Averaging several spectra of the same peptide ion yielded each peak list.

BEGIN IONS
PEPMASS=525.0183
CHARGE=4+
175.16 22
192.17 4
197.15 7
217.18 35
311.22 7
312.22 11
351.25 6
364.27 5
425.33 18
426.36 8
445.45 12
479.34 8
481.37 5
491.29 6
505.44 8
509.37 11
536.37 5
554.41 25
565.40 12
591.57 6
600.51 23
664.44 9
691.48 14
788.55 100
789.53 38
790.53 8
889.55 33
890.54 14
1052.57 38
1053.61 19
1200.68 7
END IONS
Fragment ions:
m/z 175.16: y(1)
m/z 312.22: y(2)
m/z 425.33: y(3)
m/z 445.45: y(7)²⁺
m/z 536.37: y(4)-H2O
m/z 554.41: y(4)
m/z 591.57: y(9)-H2O²⁺
m/z 600.51: y(9)²⁺
m/z 691.48: y(5)
m/z 788.55: y(6)
m/z 789.53: y(6) iso1
m/z 889.55: y(7)
m/z 890.54: y(7) iso1
m/z 1052.57: y(8)
m/z 1053.61: y(8) iso1
Call: LGAATTTANPFYTPHEIHR (secure, 99%)
Bond coverage: 9 of 18

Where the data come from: The biological material was derived from Zea mays. Fragmentation | HCD. MS2 resolution: low (0.5 m/z tolerance).